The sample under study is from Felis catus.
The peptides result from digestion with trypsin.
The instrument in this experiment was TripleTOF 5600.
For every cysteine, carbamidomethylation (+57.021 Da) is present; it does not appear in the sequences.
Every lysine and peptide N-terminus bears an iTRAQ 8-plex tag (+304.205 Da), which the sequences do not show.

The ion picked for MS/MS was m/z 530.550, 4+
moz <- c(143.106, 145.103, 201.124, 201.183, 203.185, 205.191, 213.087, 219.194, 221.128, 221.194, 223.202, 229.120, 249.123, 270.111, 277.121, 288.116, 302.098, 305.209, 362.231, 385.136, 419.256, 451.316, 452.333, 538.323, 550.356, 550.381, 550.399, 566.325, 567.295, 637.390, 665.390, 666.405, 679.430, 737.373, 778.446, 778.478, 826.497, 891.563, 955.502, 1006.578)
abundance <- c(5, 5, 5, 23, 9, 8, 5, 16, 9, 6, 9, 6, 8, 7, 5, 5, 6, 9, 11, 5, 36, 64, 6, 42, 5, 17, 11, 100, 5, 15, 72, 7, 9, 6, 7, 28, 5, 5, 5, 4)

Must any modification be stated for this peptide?
No modification to report.

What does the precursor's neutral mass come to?
2118.171 Da = 4 × (m/z − 1.00728).

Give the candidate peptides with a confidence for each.
GGFVLLDGETFEVK 99%

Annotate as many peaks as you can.
y1 +K 451.316
y2 +V 550.381
y3 +E 679.430
y4 +F 826.497
b1 +G 362.231
b2 +G 419.256
b3 +F 566.325
b4 +V 665.390
b5 +L 778.478
b6 +L 891.563
b7 +D 1006.578
a3 538.323
int. LD-CO 201.124
int. TF-CO 221.128
int. LD 229.120
int. TF 249.123
int. DGE 302.098

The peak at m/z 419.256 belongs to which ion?
m/z 419.256 is identified as b2, representing the first 2 residues (GG), charge 1+.

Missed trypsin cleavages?
Zero.

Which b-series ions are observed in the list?
b1, b2, b3, b4, b5, b6 and b7.